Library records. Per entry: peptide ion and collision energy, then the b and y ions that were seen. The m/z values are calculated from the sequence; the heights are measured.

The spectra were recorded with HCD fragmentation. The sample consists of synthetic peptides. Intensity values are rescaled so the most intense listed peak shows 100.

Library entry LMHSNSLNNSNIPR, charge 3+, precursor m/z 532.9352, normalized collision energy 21
175.119 19 y1+
272.172 78 y2+
293.669 8 y5++
335.652 15 b6++
350.690 46 y6++
385.256 34 y3+
392.195 32 b7++
407.712 32 y7++
499.299 85 y4+
506.237 40 b9++
549.753 54 b10++
586.331 84 y5+
606.775 13 b11++
663.317 29 b12++
670.298 72 b6+
676.837 32 y12++
700.374 100 y6+
783.382 38 b7+
814.417 96 y7+
1011.468 8 b9+

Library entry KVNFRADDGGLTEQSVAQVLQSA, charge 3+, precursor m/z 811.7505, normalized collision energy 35
177.087 100 y2+
228.171 10 b2+
305.146 50 y3+
418.230 16 y4+
473.741 10 b8++
587.304 29 b11++
637.828 33 b12++
702.349 58 b13++
766.379 59 b14++
809.895 73 b15++
831.447 28 b7+
859.429 55 b16++
894.947 75 b17++
946.474 53 b8+
958.977 86 b18++
1008.511 28 b19++
1060.517 13 b10+
1403.691 11 b13+

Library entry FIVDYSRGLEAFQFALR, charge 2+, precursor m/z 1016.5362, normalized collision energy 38
175.119 64 y1+
261.160 69 b2+
288.203 9 y2+
359.240 10 y3+
360.228 3 b3+
475.255 12 b4+
506.309 12 y4+
590.803 3 b10++
634.367 8 y5+
697.881 3 y12++
779.412 100 y13++
781.436 11 y6+
836.926 4 y14++
837.420 8 b14++
852.473 34 y7+
881.452 13 b7+
886.460 5 y15++
981.515 17 y8+
1051.557 3 b9+
1094.599 3 y9+
1151.621 39 y10+
1180.600 14 b10+
1251.637 14 b11+
1398.705 9 b12+